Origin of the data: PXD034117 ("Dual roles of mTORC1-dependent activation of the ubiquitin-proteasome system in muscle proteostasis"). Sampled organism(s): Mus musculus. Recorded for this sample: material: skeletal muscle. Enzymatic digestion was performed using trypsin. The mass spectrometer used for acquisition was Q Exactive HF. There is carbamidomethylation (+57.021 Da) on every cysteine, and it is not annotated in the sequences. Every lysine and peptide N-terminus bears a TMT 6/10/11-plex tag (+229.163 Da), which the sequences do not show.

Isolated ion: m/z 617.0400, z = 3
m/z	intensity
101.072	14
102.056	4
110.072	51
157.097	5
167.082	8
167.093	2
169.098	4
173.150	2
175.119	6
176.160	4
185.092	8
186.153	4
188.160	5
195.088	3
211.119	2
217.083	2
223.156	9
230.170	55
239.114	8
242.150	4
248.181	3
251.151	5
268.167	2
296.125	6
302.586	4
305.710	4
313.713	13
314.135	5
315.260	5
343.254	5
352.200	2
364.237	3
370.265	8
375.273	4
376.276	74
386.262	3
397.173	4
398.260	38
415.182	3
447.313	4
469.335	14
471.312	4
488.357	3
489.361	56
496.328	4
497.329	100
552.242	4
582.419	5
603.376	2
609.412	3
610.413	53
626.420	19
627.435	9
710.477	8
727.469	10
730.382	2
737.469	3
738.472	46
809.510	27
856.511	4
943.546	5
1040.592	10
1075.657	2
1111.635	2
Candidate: PAVIQAPSETHIK
Confidence: 99%
PTMs: only the fixed ones; Chemical formula: C78[13C]8H143N19[15N]2O23; Theoretical neutral mass: 1848.0875 Da; Precursor mass error: +5.8 ppm; Intensity explained: 88%; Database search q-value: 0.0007; Protein match: Titin (Ttn, A2ASS6); Protein's organism: Mus musculus; Order not fixed by the main ion series: P1-A2
Fragment annotation:
mz,ion
376.276,y_1
489.361,y_2
626.420,y_3
313.713,y_3++
727.469,y_4
364.237,y_4++
856.511,y_5
943.546,y_6
1040.592,y_7
1111.635,y_8
398.260,b_2
497.329,b_3
610.413,b_4
738.472,b_5
809.510,b_6
370.265,a_2
469.335,a_3
582.419,a_4
710.477,a_5
157.097,int PS-CO
167.082,int PS-H2O
169.098,int AP
185.092,int PS
211.119,int TH-CO
217.083,int SE
223.156,int HI-CO
239.114,int TH
242.150,int IQ
251.151,int HI
296.125,int PSE-H2O
314.135,int PSE
352.200,int THI
415.182,int PSET
552.242,int PSETH
101.072,imm. Q
102.056,imm. E
110.072,imm. H
230.170,intact tag